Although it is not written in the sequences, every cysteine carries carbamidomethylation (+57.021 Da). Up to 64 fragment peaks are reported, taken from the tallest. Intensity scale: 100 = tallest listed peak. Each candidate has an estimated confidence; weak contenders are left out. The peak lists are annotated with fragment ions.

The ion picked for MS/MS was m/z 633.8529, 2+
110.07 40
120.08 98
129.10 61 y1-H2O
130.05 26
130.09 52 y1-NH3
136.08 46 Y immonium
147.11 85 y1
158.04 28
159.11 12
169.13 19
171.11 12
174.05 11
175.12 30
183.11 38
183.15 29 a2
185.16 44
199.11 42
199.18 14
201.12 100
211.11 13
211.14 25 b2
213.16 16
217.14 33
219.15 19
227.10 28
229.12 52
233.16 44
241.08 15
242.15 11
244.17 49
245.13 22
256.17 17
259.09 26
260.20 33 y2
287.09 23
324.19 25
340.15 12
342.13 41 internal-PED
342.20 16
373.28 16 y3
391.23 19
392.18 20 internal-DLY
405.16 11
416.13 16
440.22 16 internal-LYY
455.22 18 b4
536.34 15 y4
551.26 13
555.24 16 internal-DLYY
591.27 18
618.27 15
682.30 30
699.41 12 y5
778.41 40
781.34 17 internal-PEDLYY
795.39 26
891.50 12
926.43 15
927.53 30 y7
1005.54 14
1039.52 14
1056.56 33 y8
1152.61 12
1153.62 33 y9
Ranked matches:
1. LPEDLYYLIK, confident
Modifications: none
Share of listed intensity explained: 33%
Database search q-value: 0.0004
Protein: Small ribosomal subunit protein uS15 (RpS13, Q962R6)
Location: 84-93

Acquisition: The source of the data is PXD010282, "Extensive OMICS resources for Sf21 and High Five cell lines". The study's record names Spodoptera frugiperda and Trichoplusia ni. Sample conditions: strain: Sf21; material: cells; extract: tryptic peptides, high pH reversed-phase prefractionated; method: MaxQuant Andromeda peak list, HCD FTMS. Cleavage enzyme: trypsin. Peaks come from MaxQuant's processed lists, in which most multiply charged fragments are given as 1+.